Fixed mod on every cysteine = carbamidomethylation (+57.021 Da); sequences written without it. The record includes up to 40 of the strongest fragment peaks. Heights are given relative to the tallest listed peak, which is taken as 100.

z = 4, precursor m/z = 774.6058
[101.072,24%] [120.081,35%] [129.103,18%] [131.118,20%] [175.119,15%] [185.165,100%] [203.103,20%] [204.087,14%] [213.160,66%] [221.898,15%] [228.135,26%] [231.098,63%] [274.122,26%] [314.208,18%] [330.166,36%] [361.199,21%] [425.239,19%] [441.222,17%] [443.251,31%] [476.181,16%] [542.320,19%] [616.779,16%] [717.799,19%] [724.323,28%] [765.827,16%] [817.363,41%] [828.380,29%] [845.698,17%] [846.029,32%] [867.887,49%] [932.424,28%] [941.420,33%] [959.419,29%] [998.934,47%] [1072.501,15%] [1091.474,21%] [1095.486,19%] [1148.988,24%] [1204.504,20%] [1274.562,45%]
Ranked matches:
1) IVTEVQQDGQDFTWSQHYSGGHTMTNK picked at isotope +1 [strong]
Formula: C133H196N38O46S | Explained intensity: 70% | Bonds covered: 14 of 26 | Source protein: Gastrotropin (FABP6, P51161) | Position in protein: 37-63
Explained peaks: 932.424 y_9, 1095.486 y_10, 616.779 y_11^2, 724.323 y_13^2, 817.363 y_14^2, 867.887 y_15^2, 941.420 y_16^2, 998.934 y_17^2, 1091.474 y_19^2, 1148.988 y_20^2, 213.160 b_2, 314.208 b_3, 443.251 b_4, 542.320 b_5, 129.103 y_1-H2O, 1204.504 y_21-NH3^2, 425.239 b_4-H2O, 185.165 a_2, 203.103 int. TE-CO, 228.135 int. VQ, 231.098 int. TE, 330.166 int. VTE, 101.072 Q immonium, 120.081 F immonium
Likely also present: LCSDLMNCLHER, 2+, precursor 774.34. Ions: 175.119 y_1, 274.122 b_2, 441.222 y_3, 476.181 b_4, 828.380 y_6, 959.419 y_7, 1072.501 y_8, 1274.562 y_10

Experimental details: The sample comes from Homo sapiens. The sample: material: kidney tissue; method: LC-MS/MS, Q Exactive HF. enzyme=trypsin. MS/MS fragmentation: HCD.